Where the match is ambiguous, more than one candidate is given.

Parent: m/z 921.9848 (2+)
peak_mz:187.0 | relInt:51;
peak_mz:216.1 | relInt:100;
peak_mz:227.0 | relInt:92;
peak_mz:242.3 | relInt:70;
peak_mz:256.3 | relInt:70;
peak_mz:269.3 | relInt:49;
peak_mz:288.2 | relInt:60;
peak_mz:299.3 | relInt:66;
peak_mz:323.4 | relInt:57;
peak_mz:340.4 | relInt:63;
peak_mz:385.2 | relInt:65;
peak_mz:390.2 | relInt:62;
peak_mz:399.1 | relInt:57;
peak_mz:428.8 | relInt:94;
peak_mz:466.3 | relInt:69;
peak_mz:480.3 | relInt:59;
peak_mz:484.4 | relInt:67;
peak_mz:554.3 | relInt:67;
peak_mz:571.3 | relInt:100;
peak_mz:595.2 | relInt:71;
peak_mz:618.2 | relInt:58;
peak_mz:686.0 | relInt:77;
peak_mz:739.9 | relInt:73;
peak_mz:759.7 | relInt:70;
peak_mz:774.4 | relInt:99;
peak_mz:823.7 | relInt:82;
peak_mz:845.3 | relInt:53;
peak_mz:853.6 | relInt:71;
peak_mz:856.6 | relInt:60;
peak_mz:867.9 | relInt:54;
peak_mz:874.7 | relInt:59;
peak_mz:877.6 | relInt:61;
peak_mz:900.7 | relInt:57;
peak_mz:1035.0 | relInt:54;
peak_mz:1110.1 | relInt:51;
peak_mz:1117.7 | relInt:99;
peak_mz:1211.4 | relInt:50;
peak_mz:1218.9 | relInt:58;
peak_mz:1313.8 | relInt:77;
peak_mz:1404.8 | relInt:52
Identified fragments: y_2 +IR (288.2); y_5 +PGE (571.3); y_10 (1117.7); y_13 +DAT (1404.8); b_2 +LL (227.0); b_3 +I (340.4); b_5 +VD (554.3)
Hits:
1. LLIVDATDM[+15.9949]GLNPGEIR	0.99
Molecular formula: C79H135N21O27S
Monoisotopic mass: 1841.9557 Da
Precursor mass error: -0.4 ppm
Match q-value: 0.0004
Observed mass: 1841.955 Da

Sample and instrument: The sample was digested using trypsin. The data were collected using HCD fragmentation. Fragments were measured at unit resolution, so match them within 0.5 m/z.